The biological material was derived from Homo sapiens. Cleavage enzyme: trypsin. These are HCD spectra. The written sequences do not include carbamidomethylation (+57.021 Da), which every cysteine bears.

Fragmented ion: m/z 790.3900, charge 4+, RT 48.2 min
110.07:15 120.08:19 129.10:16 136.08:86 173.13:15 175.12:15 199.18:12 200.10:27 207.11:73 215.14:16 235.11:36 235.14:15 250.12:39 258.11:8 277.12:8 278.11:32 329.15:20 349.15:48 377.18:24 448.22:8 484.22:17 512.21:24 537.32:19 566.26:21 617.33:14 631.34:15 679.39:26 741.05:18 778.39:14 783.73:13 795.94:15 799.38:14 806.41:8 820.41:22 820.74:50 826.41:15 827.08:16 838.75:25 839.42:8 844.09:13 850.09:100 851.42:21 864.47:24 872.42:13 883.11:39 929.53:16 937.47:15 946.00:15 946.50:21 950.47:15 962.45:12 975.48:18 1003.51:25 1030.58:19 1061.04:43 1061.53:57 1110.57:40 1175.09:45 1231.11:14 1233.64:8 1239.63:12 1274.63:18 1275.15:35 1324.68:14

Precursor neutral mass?
The calculation (m/z − 1.00728) × 4 returns 3157.531 Da.

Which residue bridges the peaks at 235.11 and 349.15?
Measured gap 114.04 versus residue mass 114.04: a match to asparagine (N).

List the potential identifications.
AYNYVAQEVDDYHAFQTLTHIYNKVR
Confidence: 0.99

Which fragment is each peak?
[(850.09, "y21^3+"), (136.08, "Y immonium"), (207.11, "a2"), (349.15, "b3"), (1175.09, "y19^2+"), (1061.04, "y17^2+"), (1110.57, "y18^2+"), (883.11, "y22^3+"), (250.12, "int. YN-28"), (235.11, "b2"), (278.11, "int. YN"), (200.10, "int. AQ"), (679.39, "y5"), (1003.51, "y16^2+"), (512.21, "b4"), (864.47, "y14^2+"), (377.18, "int. NYV"), (946.50, "y15^2+ 13C"), (329.15, "int. AQE"), (120.08, "F immonium"), (1030.58, "y8"), (975.48, "y24^3+"), (1274.63, "y21^2+"), (484.22, "a4"), (215.14, "int. TL"), (929.53, "y7"), (795.94, "y13^2+"), (826.41, "y20^3+"), (110.07, "H immonium"), (937.47, "y23^3+"), (175.12, "y1"), (946.00, "y15^2+"), (783.73, "y19^3+"), (962.45, "b24^3+"), (258.11, "int. QE"), (448.22, "int. NYVA")]